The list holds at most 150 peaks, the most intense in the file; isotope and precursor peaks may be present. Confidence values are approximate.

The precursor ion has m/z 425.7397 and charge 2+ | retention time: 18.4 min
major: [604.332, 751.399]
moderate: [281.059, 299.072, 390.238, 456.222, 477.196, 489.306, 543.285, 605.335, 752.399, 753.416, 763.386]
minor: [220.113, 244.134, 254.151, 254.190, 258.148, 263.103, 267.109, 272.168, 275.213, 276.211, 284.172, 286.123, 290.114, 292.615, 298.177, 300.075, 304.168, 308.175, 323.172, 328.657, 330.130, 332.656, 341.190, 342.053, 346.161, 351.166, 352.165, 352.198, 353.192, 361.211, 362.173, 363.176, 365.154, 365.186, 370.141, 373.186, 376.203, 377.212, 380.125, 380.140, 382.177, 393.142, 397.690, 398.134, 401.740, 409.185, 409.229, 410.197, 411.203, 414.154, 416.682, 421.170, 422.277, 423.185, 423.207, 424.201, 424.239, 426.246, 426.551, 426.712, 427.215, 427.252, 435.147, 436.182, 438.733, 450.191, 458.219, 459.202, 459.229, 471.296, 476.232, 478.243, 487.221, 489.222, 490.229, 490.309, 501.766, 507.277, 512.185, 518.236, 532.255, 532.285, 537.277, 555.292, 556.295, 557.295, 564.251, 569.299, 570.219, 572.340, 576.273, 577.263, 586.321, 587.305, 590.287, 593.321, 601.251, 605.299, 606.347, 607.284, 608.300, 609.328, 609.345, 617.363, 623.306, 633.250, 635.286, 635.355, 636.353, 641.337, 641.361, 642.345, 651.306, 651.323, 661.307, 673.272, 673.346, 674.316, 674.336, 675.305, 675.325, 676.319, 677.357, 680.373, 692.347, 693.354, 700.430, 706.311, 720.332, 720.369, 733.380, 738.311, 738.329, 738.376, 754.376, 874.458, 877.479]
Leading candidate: VFDVDKK [0.98]
Mods: none | Formula: C39H63N9O12 | Calculated mass: 849.4596 Da | Precursor mass error: +6.1 ppm | Intensity explained: 39% | Organism: Homo sapiens | Measured neutral mass: 849.465 Da | Peptide ends: one end was not made by the enzyme | Order not shown by the fragments: none
Peak identities: 604.332 = y5; 751.399 = y6; 752.399 = y6 13C; 605.335 = y5 13C; 489.306 = y4; 390.238 = y3; 733.380 = y6-H2O; 586.321 = y5-H2O; 587.305 = y5-NH3; 275.213 = y2; 330.130 = internal-DVD; 376.203 = y6 2+; 471.296 = y4-H2O; 362.173 = b3; 576.273 = b5; 490.309 = y4 13C

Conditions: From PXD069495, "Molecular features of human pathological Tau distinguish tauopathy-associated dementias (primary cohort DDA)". Biological source: Homo sapiens. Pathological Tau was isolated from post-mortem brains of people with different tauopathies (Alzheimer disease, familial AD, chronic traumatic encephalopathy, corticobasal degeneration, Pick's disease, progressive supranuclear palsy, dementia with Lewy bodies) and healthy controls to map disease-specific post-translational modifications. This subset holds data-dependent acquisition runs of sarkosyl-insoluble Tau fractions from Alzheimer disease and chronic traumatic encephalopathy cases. Sample conditions: material: cerebral cortex; clinical group: chronic traumatic encephalopathy; extract: sarkosyl-insoluble fraction. Digestion: trypsin. MS used: timsTOF Pro.